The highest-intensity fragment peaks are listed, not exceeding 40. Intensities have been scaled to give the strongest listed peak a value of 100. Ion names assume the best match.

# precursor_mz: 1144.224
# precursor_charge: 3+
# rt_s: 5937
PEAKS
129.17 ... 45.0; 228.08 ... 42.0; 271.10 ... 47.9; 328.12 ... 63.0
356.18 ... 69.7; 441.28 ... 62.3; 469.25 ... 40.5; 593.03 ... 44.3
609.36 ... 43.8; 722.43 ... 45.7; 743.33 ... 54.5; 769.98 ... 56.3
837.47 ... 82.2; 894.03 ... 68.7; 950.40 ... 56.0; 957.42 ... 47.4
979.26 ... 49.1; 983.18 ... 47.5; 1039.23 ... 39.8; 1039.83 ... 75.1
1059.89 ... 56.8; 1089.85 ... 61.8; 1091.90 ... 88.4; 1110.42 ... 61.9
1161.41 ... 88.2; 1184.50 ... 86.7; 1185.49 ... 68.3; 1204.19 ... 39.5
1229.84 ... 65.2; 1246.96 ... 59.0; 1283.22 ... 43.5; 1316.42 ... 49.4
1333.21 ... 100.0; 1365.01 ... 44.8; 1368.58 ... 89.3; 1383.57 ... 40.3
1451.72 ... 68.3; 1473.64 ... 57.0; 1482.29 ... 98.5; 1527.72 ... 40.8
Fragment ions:
1368.58,y24^2
1184.50,y10
1039.83,y17^2
356.18,b5
1185.49,y10 isotope
1246.96,y21^2
950.40,y8
983.18,y16^2
129.17,b2
593.03,y10^2
469.25,b6
Candidates, best first:
* AGGLGINLATADTVVIYDSDWNPHNDIQAFSR (probable)
Modifications: none | Elemental formula: C151H228N42O50 | Monoisotopic mass: 3429.6589 Da | Cleavages seen: 9 of 31 | Residues the ladder does not order: A1-G2, G3-G5, N7-L8, A9-A11, D12-V15, Y17-N22, P23-H24, N25-R32

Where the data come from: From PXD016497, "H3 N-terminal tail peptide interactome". Source organism: Xenopus laevis. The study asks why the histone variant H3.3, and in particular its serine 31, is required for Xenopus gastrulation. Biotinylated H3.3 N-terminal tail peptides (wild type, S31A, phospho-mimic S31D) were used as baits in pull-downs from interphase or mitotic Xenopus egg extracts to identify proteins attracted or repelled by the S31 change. The sample: material: egg extract; extract: biotinylated H3.3 N-terminal tail peptide pull-down, streptavidin beads. enzyme=trypsin. Tandem mass spectra were obtained on Orbitrap Fusion by means of HCD fragmentation. Fragment tolerance: 0.5 m/z.